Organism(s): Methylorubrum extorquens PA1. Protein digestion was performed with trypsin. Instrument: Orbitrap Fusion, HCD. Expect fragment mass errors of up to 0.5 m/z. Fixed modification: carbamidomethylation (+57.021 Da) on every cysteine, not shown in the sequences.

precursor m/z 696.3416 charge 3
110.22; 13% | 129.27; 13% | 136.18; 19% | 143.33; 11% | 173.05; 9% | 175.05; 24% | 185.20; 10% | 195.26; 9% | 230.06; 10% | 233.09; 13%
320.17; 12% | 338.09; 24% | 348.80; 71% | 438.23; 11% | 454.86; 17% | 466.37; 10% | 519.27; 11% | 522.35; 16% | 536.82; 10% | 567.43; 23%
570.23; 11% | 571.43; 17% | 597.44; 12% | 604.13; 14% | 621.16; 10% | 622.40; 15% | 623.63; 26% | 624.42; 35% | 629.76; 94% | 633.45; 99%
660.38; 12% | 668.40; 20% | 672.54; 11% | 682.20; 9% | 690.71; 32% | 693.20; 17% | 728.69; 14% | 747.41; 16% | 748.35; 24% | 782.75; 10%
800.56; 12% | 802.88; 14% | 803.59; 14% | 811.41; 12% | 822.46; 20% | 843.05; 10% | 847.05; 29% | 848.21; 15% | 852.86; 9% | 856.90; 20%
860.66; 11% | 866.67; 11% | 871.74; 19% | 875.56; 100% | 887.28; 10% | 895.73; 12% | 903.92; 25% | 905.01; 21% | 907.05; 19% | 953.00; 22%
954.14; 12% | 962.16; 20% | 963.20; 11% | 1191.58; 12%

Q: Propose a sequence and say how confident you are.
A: SLHGAGALDMPEPDHRLDR (99%)

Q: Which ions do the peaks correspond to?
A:
a2+: 173.05
y1+: 175.05
b3-H2O+: 320.17
b3+: 338.09
y5++: 348.80
b5+: 466.37
y8++: 519.27
y13+++: 522.35
y10-H2O++: 624.42
y17+++ or b13-H2O++: 629.76
y10++: 633.45
y12++: 747.41
y13++: 782.75
y6+ or y14++: 811.41
b9+: 822.46
b16++: 843.05
y15++: 847.05
y16++: 875.56

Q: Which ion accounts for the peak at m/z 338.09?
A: The peak at m/z 338.09 is b3+: the first 3 residues (SLH), charge 1+.

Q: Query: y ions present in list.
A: y1, y5, y8, y10, y12, y13, y15 and y16.